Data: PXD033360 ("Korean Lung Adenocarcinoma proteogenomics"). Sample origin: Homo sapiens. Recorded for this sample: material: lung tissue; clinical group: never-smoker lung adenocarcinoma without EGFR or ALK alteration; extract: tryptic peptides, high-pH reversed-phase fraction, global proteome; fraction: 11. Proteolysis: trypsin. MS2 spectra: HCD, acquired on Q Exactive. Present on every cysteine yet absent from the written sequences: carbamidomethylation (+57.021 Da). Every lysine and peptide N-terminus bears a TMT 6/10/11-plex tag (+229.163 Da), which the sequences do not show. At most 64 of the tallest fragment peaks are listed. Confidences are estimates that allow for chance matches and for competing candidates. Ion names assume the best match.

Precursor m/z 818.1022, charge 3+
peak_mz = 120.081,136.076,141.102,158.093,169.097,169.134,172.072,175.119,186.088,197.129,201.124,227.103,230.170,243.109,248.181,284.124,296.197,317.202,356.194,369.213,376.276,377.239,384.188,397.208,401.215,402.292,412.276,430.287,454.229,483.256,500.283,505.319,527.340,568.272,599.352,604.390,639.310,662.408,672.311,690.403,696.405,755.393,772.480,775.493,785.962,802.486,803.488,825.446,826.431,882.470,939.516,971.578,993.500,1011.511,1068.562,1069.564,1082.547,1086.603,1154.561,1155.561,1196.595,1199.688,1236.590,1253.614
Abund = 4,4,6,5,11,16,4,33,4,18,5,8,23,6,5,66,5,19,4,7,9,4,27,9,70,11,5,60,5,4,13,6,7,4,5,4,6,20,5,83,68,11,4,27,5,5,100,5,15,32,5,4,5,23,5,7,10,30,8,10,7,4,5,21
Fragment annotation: {"b5": 803.488, "b4": 690.403, "y3": 401.215, "y6": 696.405, "int(PAD)": 284.124, "b2": 430.287, "y1": 175.119, "y8": 882.470, "b8": 1086.603, "y3-NH3": 384.188, "a5": 775.493, "y9": 1011.511, "tag ion": 230.170, "y12": 1253.614, "a4": 662.408, "b1": 317.202, "int(PV)": 197.129, "int(PV-CO)": 169.134, "y4": 500.283, "a2": 402.292, "int(PA)": 169.097, "y10": 1082.547, "int(LPAD)": 397.208, "int(EP)": 227.103, "y11": 1196.595, "b3": 527.340, "int(GNA)": 243.109, "int(PA-CO)": 141.102, "y7": 825.446, "y1-NH3": 158.093, "b2-H2O": 412.276, "y20(2+)": 1068.562, "y12-NH3": 1236.590, "y5": 599.352, "int(PVV)": 296.197, "y9-H2O": 993.500, "int(PADIG)": 454.229, "int(GN)": 172.072, "b7": 971.578, "int(PADIGN)": 568.272, "y4-NH3": 483.256, "b9": 1199.688, "int(IGNA)": 356.194, "Imm-Y": 136.076, "int(NA)": 186.088}
Call: SLPYLPADIGNAEGEPVVPER (99%)
Elemental formula: C107[13C]4H175N26[15N]O35
Calculated mass: 2451.2848 Da
Precursor error: -0.0 ppm
Intensity explained: 88%
Bond coverage: 18 of 20
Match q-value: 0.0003
Protein's organism: Homo sapiens
Measured neutral mass: 2451.285 Da
Residues whose order the peaks leave open: P6-A7, P19-E20
Likely also present: FYSQAIELNPSNAIYYGNR (3+, m/z 817.08): y5 672.311, b4 755.393, b5 826.431, b6 939.516, y10 1154.561